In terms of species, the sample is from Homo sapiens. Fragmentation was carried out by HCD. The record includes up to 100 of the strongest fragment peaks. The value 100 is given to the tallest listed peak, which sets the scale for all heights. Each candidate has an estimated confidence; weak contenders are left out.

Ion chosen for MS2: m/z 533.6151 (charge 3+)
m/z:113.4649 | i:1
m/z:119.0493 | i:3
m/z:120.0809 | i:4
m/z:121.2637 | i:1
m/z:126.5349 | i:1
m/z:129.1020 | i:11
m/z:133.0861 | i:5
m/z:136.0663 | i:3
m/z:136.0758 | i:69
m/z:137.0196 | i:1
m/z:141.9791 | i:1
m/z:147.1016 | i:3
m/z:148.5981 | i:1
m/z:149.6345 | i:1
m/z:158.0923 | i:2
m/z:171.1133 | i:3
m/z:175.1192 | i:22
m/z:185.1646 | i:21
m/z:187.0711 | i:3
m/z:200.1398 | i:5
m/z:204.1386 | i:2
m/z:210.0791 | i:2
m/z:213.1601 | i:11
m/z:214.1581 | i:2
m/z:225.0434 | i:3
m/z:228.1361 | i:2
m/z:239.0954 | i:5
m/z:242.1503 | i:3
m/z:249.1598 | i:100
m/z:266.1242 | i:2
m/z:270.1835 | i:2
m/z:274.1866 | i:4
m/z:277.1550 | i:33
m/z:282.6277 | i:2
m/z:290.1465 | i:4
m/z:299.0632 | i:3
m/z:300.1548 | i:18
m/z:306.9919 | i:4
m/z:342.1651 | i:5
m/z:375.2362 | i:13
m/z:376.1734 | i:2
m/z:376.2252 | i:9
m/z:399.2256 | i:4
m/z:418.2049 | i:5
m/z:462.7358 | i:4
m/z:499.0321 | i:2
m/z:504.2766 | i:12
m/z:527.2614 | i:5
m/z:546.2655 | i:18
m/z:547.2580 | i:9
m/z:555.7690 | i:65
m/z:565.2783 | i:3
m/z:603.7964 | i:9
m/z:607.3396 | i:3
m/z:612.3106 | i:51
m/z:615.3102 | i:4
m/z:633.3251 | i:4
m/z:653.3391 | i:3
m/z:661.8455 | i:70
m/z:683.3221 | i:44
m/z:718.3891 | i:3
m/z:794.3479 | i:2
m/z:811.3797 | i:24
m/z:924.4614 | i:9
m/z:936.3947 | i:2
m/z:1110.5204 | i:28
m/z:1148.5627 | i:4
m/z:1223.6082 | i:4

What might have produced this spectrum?
YIVLGELQHQQDR
Estimated confidence: 99%

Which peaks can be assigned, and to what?
136.08 -> Y immonium | 158.09 -> y1-NH3 | 171.11 -> internal LG | 175.12 -> y1 | 185.16 -> internal IV-CO | 187.07 -> internal GE | 213.16 -> internal IV | 242.15 -> internal LQ | 249.16 -> a2 | 266.12 -> internal QH | 270.18 -> internal VLG | 277.16 -> b2 | 290.15 -> y2 | 300.15 -> internal LGE | 342.17 -> y5++ | 376.23 -> b3 | 399.23 -> internal VLGE | 418.20 -> y3 | 462.74 -> y7++ | 527.26 -> y8++ | 546.27 -> y4 | 547.26 -> y9-NH3++ | 555.77 -> y9++ | 603.80 -> y10-NH3++ | 612.31 -> y10++ | 661.85 -> y11++ | 683.32 -> y5 | 718.39 -> y12++ | 794.35 -> y6-NH3 | 811.38 -> y6 | 924.46 -> y7 | 1110.52 -> y9 | 1223.61 -> y10

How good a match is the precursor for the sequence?
Referenced to the computed m/z of 533.6144, the error is +1.4 ppm.

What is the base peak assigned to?
That's a2 at m/z 249.1598, in other words the first 2 residues (YI), charge 1+, minus CO.

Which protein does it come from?
CST complex subunit TEN1 (TEN1, Q86WV5), residues 73 to 85.

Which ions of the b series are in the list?
b2 and b3.